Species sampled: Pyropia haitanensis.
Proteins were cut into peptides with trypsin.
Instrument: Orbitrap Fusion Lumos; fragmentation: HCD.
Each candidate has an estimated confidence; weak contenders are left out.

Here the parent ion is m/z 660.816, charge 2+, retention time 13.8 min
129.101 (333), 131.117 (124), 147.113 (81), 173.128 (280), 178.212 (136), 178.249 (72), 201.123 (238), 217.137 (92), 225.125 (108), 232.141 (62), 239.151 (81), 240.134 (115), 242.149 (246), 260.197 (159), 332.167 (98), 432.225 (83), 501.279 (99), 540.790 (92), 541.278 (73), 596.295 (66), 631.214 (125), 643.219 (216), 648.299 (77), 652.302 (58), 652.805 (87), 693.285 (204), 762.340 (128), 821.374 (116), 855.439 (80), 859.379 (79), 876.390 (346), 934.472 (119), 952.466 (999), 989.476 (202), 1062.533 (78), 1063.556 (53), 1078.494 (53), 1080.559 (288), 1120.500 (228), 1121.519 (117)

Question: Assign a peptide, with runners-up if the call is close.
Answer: TVMINNTDAEGR
Est. probability: 99%

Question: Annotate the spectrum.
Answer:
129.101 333 none
131.117 124 none
147.113 81 none
173.128 280 a2
178.212 136 none
178.249 72 none
201.123 238 b2
217.137 92 none
225.125 108 none
232.141 62 y2
239.151 81 none
240.134 115 none
242.149 246 none
260.197 159 none
332.167 98 b3
432.225 83 y4
501.279 99 none
540.790 92 none
541.278 73 b5-H2O
596.295 66 none
631.214 125 none
643.219 216 none
648.299 77 y6
652.302 58 parent-NH3^2
652.805 87 parent-NH3^2 iso1
693.285 204 none
762.340 128 y7
821.374 116 none
855.439 80 none
859.379 79 none
876.390 346 y8
934.472 119 none
952.466 999 none
989.476 202 y9
1062.533 78 none
1063.556 53 none
1078.494 53 none
1080.559 288 none
1120.500 228 y10
1121.519 117 none

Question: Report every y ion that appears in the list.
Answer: y2, y4, y6, y7, y8, y9 and y10.

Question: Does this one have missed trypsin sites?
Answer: Missed sites: 0.

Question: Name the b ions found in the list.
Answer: b2 and b3.